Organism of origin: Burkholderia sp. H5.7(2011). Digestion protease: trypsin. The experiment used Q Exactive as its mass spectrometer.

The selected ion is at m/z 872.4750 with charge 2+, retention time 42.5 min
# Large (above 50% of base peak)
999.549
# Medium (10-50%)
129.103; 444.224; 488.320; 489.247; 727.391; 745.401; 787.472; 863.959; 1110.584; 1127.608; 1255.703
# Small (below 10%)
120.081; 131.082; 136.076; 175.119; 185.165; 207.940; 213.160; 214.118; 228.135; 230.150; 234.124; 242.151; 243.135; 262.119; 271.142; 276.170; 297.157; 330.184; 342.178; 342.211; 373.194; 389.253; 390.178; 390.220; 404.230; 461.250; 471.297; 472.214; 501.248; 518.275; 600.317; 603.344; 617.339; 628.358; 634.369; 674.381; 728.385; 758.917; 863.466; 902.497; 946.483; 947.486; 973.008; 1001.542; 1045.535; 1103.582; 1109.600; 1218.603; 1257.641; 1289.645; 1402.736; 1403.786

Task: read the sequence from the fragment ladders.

The precursor has m/z 872.4750 and charge 2+, which gives a neutral mass of 1742.935 Da.

We read the y series from the C-terminus, starting from water plus a proton (19.018):
y1 175.119: +156.101 = R
y2 276.170: +101.051 = T
y3 389.253: +113.083 = L/I
y4 488.320: +99.067 = V
y5 603.344: +115.024 = D
y6 674.381: +71.037 = A
y7 787.472: +113.091 = L/I
y8 902.497: +115.025 = D
y9 999.549: +97.052 = P
y10 1127.608: +128.059 = Q
y11 1255.703: +128.095 = K
Mass difference, last y ion to MH+: 488.24 = an open gap

b series from the N-terminal end, starting value H+ (1.007):
b? 228.135: +227.128 = a mass that would fit A + R, or L/I + N, or Q + V
b? 342.178: +114.043 = N
b? 489.247: +147.069 = F
b? 617.339: +128.092 = K
b? 745.401: +128.062 = Q

What the steps support is {227.128}NFKQPDLADVLTR; they leave the rest open. Mass does not tell L from I, so L stands for either.

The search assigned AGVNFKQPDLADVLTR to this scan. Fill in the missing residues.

227.128: AGV, 227.127 by calculation
Its calculated mass is 1742.932 Da, and the precursor gives 1742.935.

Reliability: 99%
Annotated peaks: y9 at 999.549; y10 at 1127.608; b7 at 745.401; y4 at 488.320; y11 at 1255.703; y10-17 at 1110.584; y7 at 787.472; b5 at 489.247; b7-18 at 727.391; prec-17^2+ at 863.959; a5 at 461.250; internal VL at 213.160; y2 at 276.170; b4 at 342.178; y1 at 175.119; internal VL-28 at 185.165; b3 at 228.135; b6 at 617.339; y10-18 at 1109.600; b6-17 at 600.317; internal NF at 262.119; y4-17 at 471.297; internal VN at 214.118; internal NF-28 at 234.124; imm F at 120.081; y11^2+ at 628.358; y6 at 674.381; internal GVN at 271.142; y3 at 389.253; y8 at 902.497; y13^2+ at 758.917; y5 at 603.344; internal FKQ at 404.230; internal NFKQ at 518.275; prec-18^2+ at 863.466